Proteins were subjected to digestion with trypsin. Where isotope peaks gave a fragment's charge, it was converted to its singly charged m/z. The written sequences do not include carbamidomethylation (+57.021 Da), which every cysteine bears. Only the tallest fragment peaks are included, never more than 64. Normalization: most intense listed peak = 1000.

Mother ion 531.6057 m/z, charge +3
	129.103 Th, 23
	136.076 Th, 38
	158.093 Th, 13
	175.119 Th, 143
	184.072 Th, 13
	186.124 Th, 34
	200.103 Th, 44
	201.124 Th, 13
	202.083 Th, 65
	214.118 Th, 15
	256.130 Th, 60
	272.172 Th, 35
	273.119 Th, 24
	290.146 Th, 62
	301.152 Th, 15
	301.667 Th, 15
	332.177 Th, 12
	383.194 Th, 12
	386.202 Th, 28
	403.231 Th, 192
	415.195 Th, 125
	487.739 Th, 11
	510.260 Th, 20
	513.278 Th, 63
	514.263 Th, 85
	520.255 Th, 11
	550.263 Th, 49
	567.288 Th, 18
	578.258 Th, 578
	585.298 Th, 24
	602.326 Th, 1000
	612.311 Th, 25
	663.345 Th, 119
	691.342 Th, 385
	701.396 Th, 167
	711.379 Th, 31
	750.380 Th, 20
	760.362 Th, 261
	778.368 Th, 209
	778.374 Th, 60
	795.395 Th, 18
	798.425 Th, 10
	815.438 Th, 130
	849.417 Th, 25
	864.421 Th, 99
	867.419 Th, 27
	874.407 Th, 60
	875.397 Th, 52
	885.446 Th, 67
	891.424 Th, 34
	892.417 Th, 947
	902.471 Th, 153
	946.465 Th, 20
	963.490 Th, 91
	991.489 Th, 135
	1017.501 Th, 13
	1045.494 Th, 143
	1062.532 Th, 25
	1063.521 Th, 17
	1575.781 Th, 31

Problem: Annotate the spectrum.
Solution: 175.119 y1, 290.146 y2, 403.231 y3, 602.326 y5, 301.667 y5++, 701.396 y6, 815.438 y7, 902.471 y8, 415.195 b3, 578.258 b4, 691.342 b5, 778.374 b6, 892.417 b7, 991.489 b8, 1062.532 b9, 158.093 y1-NH3, 273.119 y2-NH3, 386.202 y3-NH3, 513.278 y4-H2O, 514.263 y4-NH3, 585.298 y5-NH3, 885.446 y8-NH3, 760.362 b6-H2O, 874.407 b7-H2O, 875.397 b7-NH3, 1045.494 b9-NH3, 550.263 a4, 663.345 a5, 750.380 a6, 864.421 a7, 963.490 a8, 184.072 internal SN-H2O, 186.124 internal NV-CO, 200.103 internal AQ, 201.124 internal IS, 202.083 internal SN, 214.118 internal NV, 301.152 internal SNV, 136.076 imm. Y

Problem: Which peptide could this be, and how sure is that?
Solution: REEYISNVAQIDR (99%)

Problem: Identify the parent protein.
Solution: Large ribosomal subunit protein mL40 (LOC113504897, A0A7E5WSC2, Trichoplusia ni), residues 129 to 141.

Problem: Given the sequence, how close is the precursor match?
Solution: theoretical_mz=531.6058; error=-0.1 ppm.

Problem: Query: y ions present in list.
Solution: y1, y2, y3, y5, y6, y7 and y8.

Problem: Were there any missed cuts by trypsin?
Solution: 1 missed, following R1.